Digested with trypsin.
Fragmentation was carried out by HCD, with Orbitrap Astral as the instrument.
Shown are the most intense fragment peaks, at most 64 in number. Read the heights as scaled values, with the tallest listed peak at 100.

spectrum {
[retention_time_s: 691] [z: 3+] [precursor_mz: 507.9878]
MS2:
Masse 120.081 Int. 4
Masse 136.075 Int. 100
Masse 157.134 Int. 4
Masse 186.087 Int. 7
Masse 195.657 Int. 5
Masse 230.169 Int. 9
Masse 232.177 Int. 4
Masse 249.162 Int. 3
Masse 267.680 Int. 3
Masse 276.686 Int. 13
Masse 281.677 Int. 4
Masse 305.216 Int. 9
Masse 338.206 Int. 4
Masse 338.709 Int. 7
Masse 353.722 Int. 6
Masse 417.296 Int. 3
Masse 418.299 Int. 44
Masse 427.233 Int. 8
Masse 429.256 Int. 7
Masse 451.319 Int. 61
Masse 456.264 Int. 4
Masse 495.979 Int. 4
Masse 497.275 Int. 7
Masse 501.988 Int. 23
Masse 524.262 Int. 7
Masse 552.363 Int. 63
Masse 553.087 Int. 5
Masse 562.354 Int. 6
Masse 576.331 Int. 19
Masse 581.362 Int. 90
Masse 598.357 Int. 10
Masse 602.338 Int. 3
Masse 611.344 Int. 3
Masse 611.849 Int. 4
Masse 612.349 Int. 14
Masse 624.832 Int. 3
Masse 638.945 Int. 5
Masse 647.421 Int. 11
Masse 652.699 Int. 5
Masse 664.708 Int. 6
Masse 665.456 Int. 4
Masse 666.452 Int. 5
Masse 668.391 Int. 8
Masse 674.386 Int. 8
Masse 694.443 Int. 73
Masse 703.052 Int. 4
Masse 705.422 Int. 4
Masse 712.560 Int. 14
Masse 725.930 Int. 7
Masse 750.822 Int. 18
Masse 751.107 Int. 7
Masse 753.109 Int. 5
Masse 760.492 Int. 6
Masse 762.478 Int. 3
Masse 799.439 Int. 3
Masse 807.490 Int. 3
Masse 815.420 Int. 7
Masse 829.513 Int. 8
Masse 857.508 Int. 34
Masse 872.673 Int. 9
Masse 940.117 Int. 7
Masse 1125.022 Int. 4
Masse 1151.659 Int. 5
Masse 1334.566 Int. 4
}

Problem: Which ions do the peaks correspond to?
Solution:
| m/z | ion |
|---|---|
| 451.319 | y1 |
| 552.363 | y2 |
| 276.686 | y2^2 |
| 665.456 | y3 |
| 418.299 | b1 |
| 581.362 | b2 |
| 694.443 | b3 |
| 857.508 | b4 |
| 267.680 | y2-H2O^2 |
| 666.452 | a3 |
| 829.513 | a4 |
| 501.988 | precursor-H2O^3 |
| 136.075 | immonium Y |
| 305.216 | intact tag |

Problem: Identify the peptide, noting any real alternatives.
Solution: (tmtpro)-IYLYLTK(tmtpro)
Chance of being right: 98%

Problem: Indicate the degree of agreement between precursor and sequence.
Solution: The m/z calculates to 507.9894, so the error is -3.1 ppm.

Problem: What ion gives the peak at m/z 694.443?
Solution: m/z 694.443, ion b3, the first 3 residues (IYL), charge 1+.

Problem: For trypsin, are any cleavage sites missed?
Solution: Zero missed sites.

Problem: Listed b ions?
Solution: b1, b2, b3 and b4.